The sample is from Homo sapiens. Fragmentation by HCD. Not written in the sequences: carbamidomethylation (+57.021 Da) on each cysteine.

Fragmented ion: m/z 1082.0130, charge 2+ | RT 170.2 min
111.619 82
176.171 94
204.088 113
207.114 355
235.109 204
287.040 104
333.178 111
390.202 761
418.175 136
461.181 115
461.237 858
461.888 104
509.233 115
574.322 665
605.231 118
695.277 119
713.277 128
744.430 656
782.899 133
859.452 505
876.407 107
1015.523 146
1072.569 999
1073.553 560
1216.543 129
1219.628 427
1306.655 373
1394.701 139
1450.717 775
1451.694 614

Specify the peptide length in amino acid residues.
Number of residues: 24.

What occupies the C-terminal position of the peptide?
K, that is, lysine.

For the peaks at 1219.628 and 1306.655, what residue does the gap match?
A difference of 87.027 is observed; it matches serine (S), residue mass 87.032.

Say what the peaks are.
ion	m/z
a2	207.114
b2	235.109
y3	333.178
y4	390.202
b5-H2O	418.175
y5	461.237
y6	574.322
b8-H2O	695.277
b8	713.277
y8	744.430
y9	859.452
y11	1015.523
y12	1072.569
y13	1219.628
y14	1306.655
y16	1450.717

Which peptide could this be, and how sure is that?
- SFGSGGGYGSSFGGVDGLLAGGEK, probability 99%

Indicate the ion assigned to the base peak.
m/z 1072.569 is due to y12, that is, the last 12 residues (GGVDGLLAGGEK), charge 1+.